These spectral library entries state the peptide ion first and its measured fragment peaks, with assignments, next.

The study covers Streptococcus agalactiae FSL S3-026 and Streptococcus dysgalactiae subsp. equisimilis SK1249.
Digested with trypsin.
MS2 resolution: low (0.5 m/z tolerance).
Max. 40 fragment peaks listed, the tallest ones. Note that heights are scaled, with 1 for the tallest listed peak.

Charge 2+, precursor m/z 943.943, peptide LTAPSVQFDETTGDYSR
425.28/0.04 = y3+,551.30/0.05 = b6-H2O+,569.42/0.03 = b6+,597.37/0.06 = y5+,697.71/0.03
698.47/0.04 = y6+,779.99/0.02,792.70/0.07,793.48/0.05,799.40/0.06 = y7+
800.42/0.02 = y7+ M+1,801.61/1.00 = y14++,802.52/0.24,826.50/0.02 = b8-H2O+,827.98/0.05 = y15-H2O++
837.13/0.39 = y15++,838.04/0.13,898.09/0.02,924.28/0.09,925.13/0.02
926.27/0.09,927.21/0.04,928.46/0.07 = y8+,929.42/0.03 = y8+ M+1,930.51/0.02
933.69/0.03,959.59/0.02 = b9+,1043.53/0.08 = y9+,1044.50/0.05 = y9+ M+1,1045.50/0.02
1190.59/0.09 = y10+,1191.56/0.07 = y10+ M+1,1301.57/0.03 = y11-NH3+,1318.56/0.13 = y11+,1319.62/0.11 = y11+ M+1
1320.59/0.04,1417.70/0.03 = y12+,1462.65/0.03 = b14+,1601.82/0.04 = y14+,1602.84/0.04 = y14+ M+1
Certainty: 0.99